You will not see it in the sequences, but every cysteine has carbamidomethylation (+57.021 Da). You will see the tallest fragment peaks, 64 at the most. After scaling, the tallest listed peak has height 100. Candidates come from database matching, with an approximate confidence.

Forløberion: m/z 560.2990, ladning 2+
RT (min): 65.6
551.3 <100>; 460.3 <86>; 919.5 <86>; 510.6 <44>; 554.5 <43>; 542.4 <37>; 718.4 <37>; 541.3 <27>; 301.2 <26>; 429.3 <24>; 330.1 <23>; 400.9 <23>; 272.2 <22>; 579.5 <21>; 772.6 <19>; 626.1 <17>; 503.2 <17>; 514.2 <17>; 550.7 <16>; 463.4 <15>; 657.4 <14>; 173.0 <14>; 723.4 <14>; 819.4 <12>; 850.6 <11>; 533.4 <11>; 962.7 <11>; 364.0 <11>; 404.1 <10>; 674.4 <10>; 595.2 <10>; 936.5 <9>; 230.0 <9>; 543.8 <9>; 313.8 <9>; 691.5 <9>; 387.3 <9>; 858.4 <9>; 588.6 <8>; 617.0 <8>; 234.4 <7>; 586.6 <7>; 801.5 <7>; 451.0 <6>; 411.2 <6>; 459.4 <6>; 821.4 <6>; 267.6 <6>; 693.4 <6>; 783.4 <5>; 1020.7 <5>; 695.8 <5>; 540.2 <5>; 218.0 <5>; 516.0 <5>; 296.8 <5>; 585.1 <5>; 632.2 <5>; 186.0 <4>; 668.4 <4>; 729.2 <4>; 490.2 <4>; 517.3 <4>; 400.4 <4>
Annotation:
y3: 301.2
y4: 429.3
y6: 657.4
y7: 772.6
y8: 919.5
y8^2: 460.3
y9^2: 510.6
b4: 463.4
b7: 819.4
y4-H2O: 411.2
y5-NH3: 541.3
b7-H2O: 801.5
b8-H2O: 858.4
prec-H2O^2: 551.3
Interpretation: VTFDVEQGPK 0.99
Modified residues: none; Theoretical neutral mass: 1118.5608 Da; Intensity explained: 46%; Cleavages seen: 6 of 9; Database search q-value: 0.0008; Observed mass: 1118.583 Da; Order taken from the database: V5-E6, G8-K10

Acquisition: organism=Desulfonema magnum str. Montpellier. Conditions of this sample: material: cells; medium: butyrate; extract: whole-cell lysate, in-solution tryptic digest (shotgun). Protease for the digest: trypsin. Acquisition was done on Bruker Daltonics amaZon series. Fragments were measured at unit resolution, so match them within 0.5 m/z.